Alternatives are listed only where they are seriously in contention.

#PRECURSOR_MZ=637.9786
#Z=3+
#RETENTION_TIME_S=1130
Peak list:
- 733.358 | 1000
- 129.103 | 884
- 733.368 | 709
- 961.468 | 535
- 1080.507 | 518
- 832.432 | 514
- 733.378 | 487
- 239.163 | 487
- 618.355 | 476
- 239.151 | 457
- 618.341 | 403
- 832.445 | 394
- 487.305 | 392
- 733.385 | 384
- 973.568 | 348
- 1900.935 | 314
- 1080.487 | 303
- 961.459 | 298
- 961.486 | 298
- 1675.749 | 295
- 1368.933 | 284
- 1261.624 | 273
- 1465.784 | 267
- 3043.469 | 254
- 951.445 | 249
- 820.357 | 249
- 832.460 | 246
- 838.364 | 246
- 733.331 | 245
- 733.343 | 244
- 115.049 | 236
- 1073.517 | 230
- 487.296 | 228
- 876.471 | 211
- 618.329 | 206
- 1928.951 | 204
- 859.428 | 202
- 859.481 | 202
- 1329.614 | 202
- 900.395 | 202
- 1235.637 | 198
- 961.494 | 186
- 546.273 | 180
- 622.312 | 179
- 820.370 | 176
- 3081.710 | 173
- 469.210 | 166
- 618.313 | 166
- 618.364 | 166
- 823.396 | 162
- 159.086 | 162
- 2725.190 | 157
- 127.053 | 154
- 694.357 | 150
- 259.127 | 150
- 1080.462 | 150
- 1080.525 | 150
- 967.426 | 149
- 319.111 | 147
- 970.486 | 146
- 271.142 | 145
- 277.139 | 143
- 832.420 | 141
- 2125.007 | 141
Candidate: LNHEQESLEVDMARLQ - 90%
Modifications: none; Elemental formula: C79H130N24O29S; Bonds covered: 7 of 15; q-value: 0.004; Protein match: Calsyntenin-1 (CLSTN1, O94985); Protein positions: 729-744; Order not fixed by the main ion series: L1-Q5, E6-S7, A13-Q16
Annotation:
| m/z | ion |
|---|---|
| 487.30 | y4+ |
| 618.34 | y5+ |
| 622.31 | b5+ |
| 733.33 | b6-H2O+ |
| 733.37 | y6+ |
| 820.36 | b7-H2O+ |
| 832.43 | y7+ |
| 838.36 | b7+ |
| 951.45 | b8+ |
| 961.49 | y8+ |
| 1080.49 | b9+ |

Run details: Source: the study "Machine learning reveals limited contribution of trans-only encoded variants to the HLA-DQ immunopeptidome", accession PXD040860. organism=Homo sapiens. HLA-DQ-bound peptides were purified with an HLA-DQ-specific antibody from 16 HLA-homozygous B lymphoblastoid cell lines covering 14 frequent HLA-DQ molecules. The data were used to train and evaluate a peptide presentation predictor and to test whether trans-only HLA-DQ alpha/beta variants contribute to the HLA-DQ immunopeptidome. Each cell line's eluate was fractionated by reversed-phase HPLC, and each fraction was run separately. Conditions of this sample: run type: fraction series; strain: IHW09093; material: HLA-homozygous B lymphoblastoid cells; medium: RPMI with 15% fetal bovine serum and sodium pyruvate; extract: HLA-DQ-bound peptides (SPVL3 antibody affinity eluate); fraction: RP-HPLC fraction 22. The peptides went into the measurement without being digested by a protease. The instrument used was TripleTOF 5600.